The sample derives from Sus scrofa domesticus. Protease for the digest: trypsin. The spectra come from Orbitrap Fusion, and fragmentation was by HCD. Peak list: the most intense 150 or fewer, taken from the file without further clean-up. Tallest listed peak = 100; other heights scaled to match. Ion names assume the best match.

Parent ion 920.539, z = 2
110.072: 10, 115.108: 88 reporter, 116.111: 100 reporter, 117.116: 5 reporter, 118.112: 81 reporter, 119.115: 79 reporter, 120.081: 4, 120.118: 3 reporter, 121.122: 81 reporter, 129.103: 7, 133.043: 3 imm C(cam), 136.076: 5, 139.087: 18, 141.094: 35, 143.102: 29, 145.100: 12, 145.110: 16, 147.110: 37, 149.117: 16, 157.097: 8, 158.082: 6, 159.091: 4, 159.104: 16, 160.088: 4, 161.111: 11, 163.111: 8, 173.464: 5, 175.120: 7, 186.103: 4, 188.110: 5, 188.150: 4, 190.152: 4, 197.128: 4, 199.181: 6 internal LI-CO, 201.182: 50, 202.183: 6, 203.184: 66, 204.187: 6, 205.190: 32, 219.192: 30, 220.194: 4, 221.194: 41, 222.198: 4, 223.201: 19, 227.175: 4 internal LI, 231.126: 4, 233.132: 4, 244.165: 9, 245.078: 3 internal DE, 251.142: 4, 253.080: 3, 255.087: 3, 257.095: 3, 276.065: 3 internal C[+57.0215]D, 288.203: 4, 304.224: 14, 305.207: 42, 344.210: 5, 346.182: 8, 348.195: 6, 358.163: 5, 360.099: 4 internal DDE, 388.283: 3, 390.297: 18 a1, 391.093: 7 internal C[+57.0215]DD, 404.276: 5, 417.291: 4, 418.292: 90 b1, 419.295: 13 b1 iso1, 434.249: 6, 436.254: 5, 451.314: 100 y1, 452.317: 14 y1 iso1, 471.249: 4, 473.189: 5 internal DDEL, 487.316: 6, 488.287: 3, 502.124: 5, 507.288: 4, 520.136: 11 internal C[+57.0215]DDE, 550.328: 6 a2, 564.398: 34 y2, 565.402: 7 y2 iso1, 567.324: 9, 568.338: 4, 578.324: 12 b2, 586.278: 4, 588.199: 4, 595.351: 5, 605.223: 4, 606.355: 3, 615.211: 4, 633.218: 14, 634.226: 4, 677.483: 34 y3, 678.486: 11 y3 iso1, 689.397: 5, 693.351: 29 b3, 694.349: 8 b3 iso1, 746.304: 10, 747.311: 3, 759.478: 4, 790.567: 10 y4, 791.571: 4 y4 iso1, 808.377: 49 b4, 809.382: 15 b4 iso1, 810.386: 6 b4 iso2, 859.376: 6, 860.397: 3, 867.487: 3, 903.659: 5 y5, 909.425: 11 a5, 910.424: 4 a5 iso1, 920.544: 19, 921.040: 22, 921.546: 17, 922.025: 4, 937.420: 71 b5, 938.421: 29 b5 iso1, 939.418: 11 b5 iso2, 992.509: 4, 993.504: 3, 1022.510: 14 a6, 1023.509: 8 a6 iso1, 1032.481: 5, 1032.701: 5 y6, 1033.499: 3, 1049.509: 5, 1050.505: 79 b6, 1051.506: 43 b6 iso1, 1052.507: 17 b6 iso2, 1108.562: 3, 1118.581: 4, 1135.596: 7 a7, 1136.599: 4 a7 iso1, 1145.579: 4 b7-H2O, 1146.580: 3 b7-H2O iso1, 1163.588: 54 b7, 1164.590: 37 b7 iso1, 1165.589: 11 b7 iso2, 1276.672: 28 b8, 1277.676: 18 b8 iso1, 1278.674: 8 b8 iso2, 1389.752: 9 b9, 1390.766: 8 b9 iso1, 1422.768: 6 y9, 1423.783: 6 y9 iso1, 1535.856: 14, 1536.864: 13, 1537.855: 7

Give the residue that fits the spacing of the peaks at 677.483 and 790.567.
The interval measures 113.084 and matches leucine or isoleucine (L/I), residue mass 113.084.

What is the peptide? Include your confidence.
- [+304.2054]-IC[+57.0215]DDELILIK[+304.2054], high, 99%

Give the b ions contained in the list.
b1, b2, b3, b4, b5, b6, b7, b8 and b9.

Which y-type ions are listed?
y1, y2, y3, y4, y5, y6 and y9.

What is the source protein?
T-complex protein 1 subunit alpha (A0A8D1D132), residues 359 to 368; the same sequence is also encoded elsewhere (other genes: 9).